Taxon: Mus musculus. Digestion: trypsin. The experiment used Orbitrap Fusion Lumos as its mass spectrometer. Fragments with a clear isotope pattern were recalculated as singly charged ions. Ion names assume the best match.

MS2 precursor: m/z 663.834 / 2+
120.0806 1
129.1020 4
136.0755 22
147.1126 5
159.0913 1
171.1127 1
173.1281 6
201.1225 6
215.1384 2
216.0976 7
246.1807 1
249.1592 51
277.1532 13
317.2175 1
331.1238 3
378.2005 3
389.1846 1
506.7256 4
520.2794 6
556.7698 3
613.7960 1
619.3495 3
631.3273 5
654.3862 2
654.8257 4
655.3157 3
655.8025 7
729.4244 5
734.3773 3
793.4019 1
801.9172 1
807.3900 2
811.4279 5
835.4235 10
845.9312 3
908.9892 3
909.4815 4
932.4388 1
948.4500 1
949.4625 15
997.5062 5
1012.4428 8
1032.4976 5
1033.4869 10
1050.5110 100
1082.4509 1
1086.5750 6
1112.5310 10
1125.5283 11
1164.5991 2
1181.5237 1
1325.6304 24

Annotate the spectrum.
y1-H2O 129.1020, Y immonium 136.0755, y1 147.1126, internal IT 215.1384, internal TN 216.0976, a2 249.1592, b2 277.1532, internal NTD 331.1238, b3 378.2005, y3-H2O 389.1846, y4 520.2794, y5 619.3495, p-H2O 2+ 654.8257, p-NH3 2+ 655.3157, y6 734.3773, b7 807.3900, y7 835.4235, y8-NH3 932.4388, y8 949.4625, b9-NH3 1032.4976, y9-NH3 1033.4869, y9 1050.5110

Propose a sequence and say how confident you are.
YITNTDVLEMK
Match probability: 99%
Runners-up: none in contention

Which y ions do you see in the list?
y1, y4, y5, y6, y7, y8 and y9.

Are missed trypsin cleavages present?
Zero.